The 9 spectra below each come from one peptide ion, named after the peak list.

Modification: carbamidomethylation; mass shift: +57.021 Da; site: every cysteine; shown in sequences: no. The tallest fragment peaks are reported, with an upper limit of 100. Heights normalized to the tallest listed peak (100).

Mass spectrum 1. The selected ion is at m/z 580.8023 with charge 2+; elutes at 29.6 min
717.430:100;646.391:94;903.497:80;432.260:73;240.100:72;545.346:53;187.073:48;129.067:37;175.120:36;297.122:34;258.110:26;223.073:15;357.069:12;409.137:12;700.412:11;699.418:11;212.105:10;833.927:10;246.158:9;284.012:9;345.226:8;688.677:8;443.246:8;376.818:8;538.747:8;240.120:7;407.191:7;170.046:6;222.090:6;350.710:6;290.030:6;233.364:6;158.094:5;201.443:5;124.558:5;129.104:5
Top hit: EQGEATLSVAR
ID confidence: high
Other contenders: none in contention
Chemical formula: C47H81N15O19 | Monoisotopic mass: 1159.5833 Da | Precursor neutral mass: 1159.590 Da
Assignments:
- y1-NH3, 158.09
- y1, 175.12
- int GE, 187.07
- b2-H2O, 240.10
- y2, 246.16
- b2, 258.11
- b3-H2O, 297.12
- y3, 345.23
- y4, 432.26
- y9-H2O^2, 443.25
- y5, 545.35
- y6, 646.39
- y7-H2O, 699.42
- y7, 717.43
- y9, 903.50

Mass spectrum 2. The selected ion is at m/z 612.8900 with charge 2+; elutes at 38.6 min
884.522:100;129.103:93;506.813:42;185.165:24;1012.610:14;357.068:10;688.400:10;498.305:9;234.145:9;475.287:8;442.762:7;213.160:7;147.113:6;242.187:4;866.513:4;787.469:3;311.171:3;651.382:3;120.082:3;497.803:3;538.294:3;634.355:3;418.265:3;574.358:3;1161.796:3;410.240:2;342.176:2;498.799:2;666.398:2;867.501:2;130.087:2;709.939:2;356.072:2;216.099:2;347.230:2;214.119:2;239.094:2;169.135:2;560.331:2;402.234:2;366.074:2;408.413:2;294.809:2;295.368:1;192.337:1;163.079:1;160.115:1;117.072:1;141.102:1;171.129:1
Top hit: VIKPVNVGALSK
ID confidence: high
Other contenders: none in contention
Chemical formula: C56H101N15O15 | Monoisotopic mass: 1223.7602 Da | Source protein: Protein-tyrosine sulfotransferase 1 (TPST1, O60507) | Precursor neutral mass: 1223.765 Da
Assignments:
- y1-H2O, 129.10
- y1-NH3, 130.09
- y1, 147.11
- a2, 185.17
- b2, 213.16
- int VN, 214.12
- y2, 234.15
- int IK, 242.19
- int PVN, 311.17
- int NVGA, 342.18
- y3, 347.23
- int PVNV, 410.24
- y4, 418.27
- y9^2, 442.76
- y5, 475.29
- y10-H2O^2, 497.80
- y10^2, 506.81
- y6, 574.36
- y7, 688.40
- y8, 787.47
- y9-H2O, 866.51
- y9-NH3, 867.50
- y9, 884.52
- y10, 1012.61

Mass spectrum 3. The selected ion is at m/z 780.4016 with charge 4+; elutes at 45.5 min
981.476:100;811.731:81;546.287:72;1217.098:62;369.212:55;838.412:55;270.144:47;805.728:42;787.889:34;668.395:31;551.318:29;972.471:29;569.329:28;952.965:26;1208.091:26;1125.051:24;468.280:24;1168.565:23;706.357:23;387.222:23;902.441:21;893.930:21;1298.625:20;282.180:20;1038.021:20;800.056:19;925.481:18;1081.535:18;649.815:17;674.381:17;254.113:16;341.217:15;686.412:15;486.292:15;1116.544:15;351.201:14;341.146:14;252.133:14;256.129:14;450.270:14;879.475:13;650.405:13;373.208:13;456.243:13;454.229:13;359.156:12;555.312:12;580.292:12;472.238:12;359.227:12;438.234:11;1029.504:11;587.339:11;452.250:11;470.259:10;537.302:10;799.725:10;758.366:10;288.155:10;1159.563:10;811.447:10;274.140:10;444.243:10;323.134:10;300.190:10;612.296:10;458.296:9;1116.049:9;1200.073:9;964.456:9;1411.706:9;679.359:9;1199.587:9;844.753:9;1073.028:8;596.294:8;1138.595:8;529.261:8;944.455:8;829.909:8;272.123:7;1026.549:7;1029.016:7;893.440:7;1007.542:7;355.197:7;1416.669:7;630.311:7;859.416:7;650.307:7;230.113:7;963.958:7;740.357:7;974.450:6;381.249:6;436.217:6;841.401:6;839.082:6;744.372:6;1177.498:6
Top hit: LSSVVTVPSSSLGTQTYICNVNHKPSNTK
ID confidence: high
Other contenders: none in contention
Chemical formula: C133H220N38O46S | Monoisotopic mass: 3117.5765 Da | Precursor neutral mass: 3117.577 Da
Assignments:
- int TQ, 230.11
- int PSS-H2O, 254.11
- int SSV-H2O, 256.13
- b3-H2O, 270.14
- int PSS, 272.12
- int SSV, 274.14
- int VVT-H2O, 282.18
- b3, 288.16
- int VVT, 300.19
- int PSSS, 359.16
- a4, 359.23
- b4-H2O, 369.21
- int SSVV, 373.21
- b4, 387.22
- a5, 458.30
- b5-H2O, 468.28
- int PSSSL, 472.24
- b5, 486.29
- y5-NH3, 529.26
- y5, 546.29
- b6-H2O, 569.33
- b6, 587.34
- y11^2, 649.82
- b7-H2O, 668.40
- y6, 674.38
- b7, 686.41
- y12^2, 706.36
- y13^2, 787.89
- y7, 811.45
- y22^3, 811.73
- y14^2, 838.41
- y23^3, 844.75
- y15-H2O^2, 893.44
- y15-NH3^2, 893.93
- y15^2, 902.44
- y8, 925.48
- y16-NH3^2, 944.46
- y16^2, 952.97
- y17-H2O^2, 972.47
- y17^2, 981.48
- b11-H2O, 1026.55
- y18-H2O^2, 1029.02
- y18-NH3^2, 1029.50
- y18^2, 1038.02
- y19-NH3^2, 1073.03
- y19^2, 1081.54
- y20-H2O^2, 1116.05
- y20-NH3^2, 1116.54
- y20^2, 1125.05
- y10, 1138.60
- y21-H2O^2, 1159.56
- y21^2, 1168.57
- y22-H2O^2, 1208.09
- y22^2, 1217.10
- y11, 1298.63
- y12, 1411.71

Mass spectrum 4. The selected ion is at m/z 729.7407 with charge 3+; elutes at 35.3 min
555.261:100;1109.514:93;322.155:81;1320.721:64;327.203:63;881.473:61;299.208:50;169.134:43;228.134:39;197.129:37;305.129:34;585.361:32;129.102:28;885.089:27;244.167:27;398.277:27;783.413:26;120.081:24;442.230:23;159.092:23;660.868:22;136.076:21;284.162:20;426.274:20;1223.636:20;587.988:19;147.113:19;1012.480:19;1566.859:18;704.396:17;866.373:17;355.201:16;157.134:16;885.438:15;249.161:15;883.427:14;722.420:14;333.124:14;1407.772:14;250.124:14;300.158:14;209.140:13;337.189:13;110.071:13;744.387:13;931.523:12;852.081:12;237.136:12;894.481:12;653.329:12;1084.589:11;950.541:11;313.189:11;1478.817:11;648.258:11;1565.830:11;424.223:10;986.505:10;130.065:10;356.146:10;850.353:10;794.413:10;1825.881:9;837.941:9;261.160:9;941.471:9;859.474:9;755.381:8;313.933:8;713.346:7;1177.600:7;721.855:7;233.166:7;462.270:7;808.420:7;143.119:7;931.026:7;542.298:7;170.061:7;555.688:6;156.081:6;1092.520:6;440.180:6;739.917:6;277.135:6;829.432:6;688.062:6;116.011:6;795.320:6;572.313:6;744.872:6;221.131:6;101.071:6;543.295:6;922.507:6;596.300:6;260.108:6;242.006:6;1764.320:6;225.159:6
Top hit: GLGVVPVSASPSSVEVHPVLEK
ID confidence: fairly high
Other contenders: none in contention
Chemical formula: C98H163N25O31 | Monoisotopic mass: 2186.1947 Da | Source protein: YTH domain-containing family protein 3 (YTHDF3, Q7Z739) | Precursor neutral mass: 2186.200 Da
Assignments:
- Imm-H, 110.07
- y1-H2O, 129.10
- a2, 143.12
- y1, 147.11
- b3, 228.13
- int PVS, 284.16
- a4, 299.21
- b4, 327.20
- int PVSA, 355.20
- a5, 398.28
- b5, 426.27
- int PVSAS, 442.23
- y5, 585.36
- y12^2, 660.87
- y6, 722.42
- y15^2, 783.41
- y17^2, 881.47
- y18-NH3^2, 922.51
- y8, 950.54
- y12, 1320.72
- y13, 1407.77
- y15, 1565.83

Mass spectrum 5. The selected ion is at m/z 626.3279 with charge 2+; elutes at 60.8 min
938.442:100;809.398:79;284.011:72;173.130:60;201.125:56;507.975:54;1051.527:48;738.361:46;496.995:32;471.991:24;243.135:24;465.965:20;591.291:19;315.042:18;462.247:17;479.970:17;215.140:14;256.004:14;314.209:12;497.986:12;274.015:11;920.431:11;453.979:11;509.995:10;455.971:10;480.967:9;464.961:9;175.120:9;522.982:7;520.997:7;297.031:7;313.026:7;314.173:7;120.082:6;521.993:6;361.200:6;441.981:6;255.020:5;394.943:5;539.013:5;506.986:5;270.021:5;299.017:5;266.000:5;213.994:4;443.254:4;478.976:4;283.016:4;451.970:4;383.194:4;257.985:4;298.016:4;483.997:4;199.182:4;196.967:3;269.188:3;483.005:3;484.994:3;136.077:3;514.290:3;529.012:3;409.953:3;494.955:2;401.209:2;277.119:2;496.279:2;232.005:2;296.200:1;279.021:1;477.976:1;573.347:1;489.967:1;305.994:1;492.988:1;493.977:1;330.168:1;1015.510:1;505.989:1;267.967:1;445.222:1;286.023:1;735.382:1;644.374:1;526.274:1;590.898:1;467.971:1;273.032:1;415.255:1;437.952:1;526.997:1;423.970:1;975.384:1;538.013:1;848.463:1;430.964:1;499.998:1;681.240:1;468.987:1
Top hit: SLIEAFETWR
ID confidence: high
Other contenders: none in contention
Chemical formula: C58H86N14O17 | Monoisotopic mass: 1250.6295 Da | Source protein: Dihydropyrimidinase (DPYS, Q14117) | Precursor neutral mass: 1250.641 Da
Assignments:
- Imm-F, 120.08
- a2, 173.13
- y1, 175.12
- b2, 201.13
- int IE-CO, 215.14
- int IE, 243.14
- int FE, 277.12
- b3-H2O, 296.20
- int IEA, 314.17
- b3, 314.21
- y2, 361.20
- a4, 415.26
- b4, 443.25
- y3-NH3, 445.22
- y3, 462.25
- b5-H2O, 496.28
- b5, 514.29
- y4, 591.29
- y5, 738.36
- y6, 809.40
- y7-H2O, 920.43
- y7, 938.44
- y8, 1051.53

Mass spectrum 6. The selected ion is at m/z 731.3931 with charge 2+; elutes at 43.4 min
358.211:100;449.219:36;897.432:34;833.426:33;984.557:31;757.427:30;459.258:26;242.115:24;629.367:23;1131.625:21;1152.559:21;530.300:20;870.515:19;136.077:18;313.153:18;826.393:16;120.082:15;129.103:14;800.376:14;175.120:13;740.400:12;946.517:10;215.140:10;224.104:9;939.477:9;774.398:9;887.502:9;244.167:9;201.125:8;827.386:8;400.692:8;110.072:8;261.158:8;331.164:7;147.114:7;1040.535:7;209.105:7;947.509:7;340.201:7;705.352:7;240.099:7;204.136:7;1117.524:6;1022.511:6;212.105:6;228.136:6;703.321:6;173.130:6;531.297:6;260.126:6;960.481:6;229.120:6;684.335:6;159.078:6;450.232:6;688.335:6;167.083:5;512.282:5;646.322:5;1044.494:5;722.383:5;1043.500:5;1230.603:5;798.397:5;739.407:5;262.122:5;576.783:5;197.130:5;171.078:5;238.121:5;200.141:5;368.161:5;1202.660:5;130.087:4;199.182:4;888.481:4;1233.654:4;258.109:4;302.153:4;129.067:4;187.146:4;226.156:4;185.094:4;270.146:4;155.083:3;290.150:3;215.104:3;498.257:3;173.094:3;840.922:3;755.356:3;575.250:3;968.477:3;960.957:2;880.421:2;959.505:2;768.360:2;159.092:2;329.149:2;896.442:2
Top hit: ASTAFNLQVATPGGK
ID confidence: high
Other contenders: none in contention
Chemical formula: C64H104N18O21 | Monoisotopic mass: 1460.7623 Da | Source protein: Glutamine amidotransferase-like class 1 domain-containing protein 1 (GATD1, Q8NB37) | Precursor neutral mass: 1460.772 Da
Assignments:
- Imm-F, 120.08
- y1-H2O, 129.10
- y1-NH3, 130.09
- y1, 147.11
- int PG, 155.08
- b2, 159.08
- int TA, 173.09
- int NL-CO, 200.14
- y2, 204.14
- int PGG, 212.11
- int NL, 228.14
- b3-H2O, 242.12
- b3, 260.13
- y3, 261.16
- int FN, 262.12
- int ATP, 270.15
- b4-H2O, 313.15
- b4, 331.16
- y4-H2O, 340.20
- y4, 358.21
- y5, 459.26
- y6-H2O, 512.28
- y6, 530.30
- b6-NH3, 575.25
- y7, 629.37
- b7-NH3, 688.34
- prec-H2O^2, 722.38
- y8-NH3, 740.40
- y8, 757.43
- b8, 833.43
- y9, 870.52
- y10, 984.56
- y11, 1131.63
- y12, 1202.66

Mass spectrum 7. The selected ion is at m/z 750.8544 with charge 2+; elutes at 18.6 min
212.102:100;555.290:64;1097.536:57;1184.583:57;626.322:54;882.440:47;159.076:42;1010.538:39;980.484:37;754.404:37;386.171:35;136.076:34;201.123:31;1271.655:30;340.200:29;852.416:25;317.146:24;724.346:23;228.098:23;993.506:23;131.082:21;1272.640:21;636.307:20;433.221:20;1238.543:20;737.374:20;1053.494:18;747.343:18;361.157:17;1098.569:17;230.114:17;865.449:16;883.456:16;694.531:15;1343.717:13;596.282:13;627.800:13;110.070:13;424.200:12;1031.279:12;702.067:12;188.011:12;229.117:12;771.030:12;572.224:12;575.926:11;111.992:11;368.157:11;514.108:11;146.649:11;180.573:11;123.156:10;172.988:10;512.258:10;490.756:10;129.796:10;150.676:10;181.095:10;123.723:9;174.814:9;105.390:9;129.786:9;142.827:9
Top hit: ASASSSQQQASQHAL
ID confidence: high
Other contenders: none in contention
Chemical formula: C59H97N21O25 | Monoisotopic mass: 1499.6964 Da | Source protein: Myomesin-1 (MYOM1, P52179) | Precursor neutral mass: 1499.694 Da
Assignments:
- Imm-H, 110.07
- a2, 131.08
- b2, 159.08
- b3-H2O, 212.10
- b3, 230.11
- b4, 317.15
- y3, 340.20
- b5-H2O, 386.17
- y5, 555.29
- y6, 626.32
- y12-NH3^2, 627.80
- y12^2, 636.31
- y8, 882.44
- y10, 1097.54
- y11, 1184.58

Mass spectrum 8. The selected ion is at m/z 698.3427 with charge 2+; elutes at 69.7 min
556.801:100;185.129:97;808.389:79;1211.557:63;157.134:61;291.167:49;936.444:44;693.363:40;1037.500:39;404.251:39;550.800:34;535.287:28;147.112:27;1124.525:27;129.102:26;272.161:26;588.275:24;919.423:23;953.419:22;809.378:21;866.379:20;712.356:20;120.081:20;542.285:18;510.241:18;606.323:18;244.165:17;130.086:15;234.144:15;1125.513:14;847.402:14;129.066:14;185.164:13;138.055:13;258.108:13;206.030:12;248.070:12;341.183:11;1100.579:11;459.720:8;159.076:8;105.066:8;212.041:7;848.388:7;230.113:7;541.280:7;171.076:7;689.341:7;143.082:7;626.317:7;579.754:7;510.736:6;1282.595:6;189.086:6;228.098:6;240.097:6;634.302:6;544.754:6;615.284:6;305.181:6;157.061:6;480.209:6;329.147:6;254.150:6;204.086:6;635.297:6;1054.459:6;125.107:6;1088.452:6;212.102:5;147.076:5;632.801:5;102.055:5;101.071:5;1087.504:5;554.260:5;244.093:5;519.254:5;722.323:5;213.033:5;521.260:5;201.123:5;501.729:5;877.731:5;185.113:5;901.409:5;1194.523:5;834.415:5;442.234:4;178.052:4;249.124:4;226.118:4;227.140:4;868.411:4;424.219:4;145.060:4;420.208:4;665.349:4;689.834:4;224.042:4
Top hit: LASSTQDSAMLGSK
ID confidence: high
Other contenders: none in contention
Chemical formula: C56H98N16O23S | Monoisotopic mass: 1394.6711 Da | Source protein: Protein SON (SON, P18583) | Precursor neutral mass: 1394.671 Da
Assignments:
- Imm-Q, 101.07
- y1-H2O, 129.10
- y1-NH3, 130.09
- int GS, 145.06
- y1, 147.11
- a2, 157.13
- int AS, 159.08
- int ST-H2O, 171.08
- b2, 185.13
- int ST, 189.09
- int TQ-H2O, 212.10
- int TQ, 230.11
- y2, 234.14
- int QD, 244.09
- a3, 244.17
- b3-H2O, 254.15
- b3, 272.16
- y3, 291.17
- b4-H2O, 341.18
- y4, 404.25
- b5-H2O, 442.23
- y9-H2O^2, 459.72
- y10-H2O^2, 510.24
- y10-NH3^2, 510.74
- y10^2, 519.25
- y5, 535.29
- y11-NH3^2, 554.26
- y6, 606.32
- y13-H2O^2, 632.80
- prec-H2O^2, 689.34
- prec-NH3^2, 689.83
- y7, 693.36
- y8, 808.39
- y9-NH3, 919.42
- y9, 936.44
- y10, 1037.50
- b11-H2O, 1087.50
- y11, 1124.53
- y12-NH3, 1194.52
- y12, 1211.56
- y13, 1282.60

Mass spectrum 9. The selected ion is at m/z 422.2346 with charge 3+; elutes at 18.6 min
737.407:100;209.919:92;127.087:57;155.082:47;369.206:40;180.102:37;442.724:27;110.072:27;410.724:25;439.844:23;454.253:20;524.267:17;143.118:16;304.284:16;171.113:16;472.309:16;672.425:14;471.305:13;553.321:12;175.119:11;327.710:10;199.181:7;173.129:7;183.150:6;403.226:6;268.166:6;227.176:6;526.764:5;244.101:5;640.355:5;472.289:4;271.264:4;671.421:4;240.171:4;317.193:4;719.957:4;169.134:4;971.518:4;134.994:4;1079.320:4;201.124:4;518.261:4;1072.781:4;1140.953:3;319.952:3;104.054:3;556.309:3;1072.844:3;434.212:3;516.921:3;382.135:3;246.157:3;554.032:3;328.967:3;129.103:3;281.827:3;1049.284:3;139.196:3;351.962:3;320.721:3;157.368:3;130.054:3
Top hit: GPLLM[Oxidation]PSVHAAR
ID confidence: high
Other contenders: none in contention
Chemical formula: C55H93N17O15S | Monoisotopic mass: 1263.6758 Da | Source protein: Transcription cofactor vestigial-like protein 3 (VGLL3, A8MV65) | Precursor neutral mass: 1263.682 Da
Assignments:
- Imm-M, 104.05
- Imm-H, 110.07
- a2, 127.09
- b2, 155.08
- y1, 175.12
- int LL-CO, 199.18
- int LL, 227.18
- a3, 240.17
- y2, 246.16
- b3, 268.17
- y3, 317.19
- y7^2, 369.21
- y11^3, 403.23
- y8-CH4SO^2, 410.72
- y8-NH3^2, 434.21
- y8^2, 442.72
- y4, 454.25
- y5, 553.32
- y6, 640.36
- y7, 737.41

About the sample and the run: This sample is of Homo sapiens origin. Note that fragmentation was by HCD.